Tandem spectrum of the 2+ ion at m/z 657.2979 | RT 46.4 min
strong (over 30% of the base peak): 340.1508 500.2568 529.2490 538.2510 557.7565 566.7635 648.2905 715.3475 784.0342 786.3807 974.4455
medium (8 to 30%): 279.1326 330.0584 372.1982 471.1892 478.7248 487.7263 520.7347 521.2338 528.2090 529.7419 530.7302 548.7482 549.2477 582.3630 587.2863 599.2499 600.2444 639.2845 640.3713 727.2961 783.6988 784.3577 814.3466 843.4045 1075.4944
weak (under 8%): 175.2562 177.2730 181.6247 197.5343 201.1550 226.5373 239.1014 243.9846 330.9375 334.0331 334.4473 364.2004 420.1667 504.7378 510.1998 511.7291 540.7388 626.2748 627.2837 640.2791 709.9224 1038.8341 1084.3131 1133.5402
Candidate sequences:
* TNRGASQAGMTGY (0.99)
Modifications: none
Explained intensity: 67%
Bonds covered: 9 of 12
Taxon: Homo sapiens
Measured neutral mass: 1312.581 Da
Residues the ladder does not order: T1-R3, G4-A5
Identified fragments: y_2 (239.1014); y_3 (340.1508); y_4 (471.1892); y_5 (528.2090); y_6 (599.2499); y_7 (727.2961); y_8 (814.3466); b_3 (372.1982); b_5 (500.2568); b_6 (587.2863); b_7 (715.3475); b_8 (786.3807); b_9 (843.4045); b_10 (974.4455); b_10(2+) (487.7263); b_11 (1075.4944); b_11(2+) (538.2510); b_12(2+) (566.7635); y_5-H2O (510.1998); y_11-H2O(2+) (540.7388); b_10-H2O(2+) (478.7248); b_11-H2O(2+) (529.2490); b_11-NH3(2+) (529.7419); b_12-H2O(2+) (557.7565); prec-H2O(2+) (648.2905)

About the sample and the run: Sample organism: Homo sapiens. Conditions of this sample: material: peripheral blood mononuclear cells; clinical group: acute myeloid leukemia; extract: HLA-bound peptides (immunoprecipitation). Data were acquired on peptides that had not been treated with a protease. Frag. method: CID.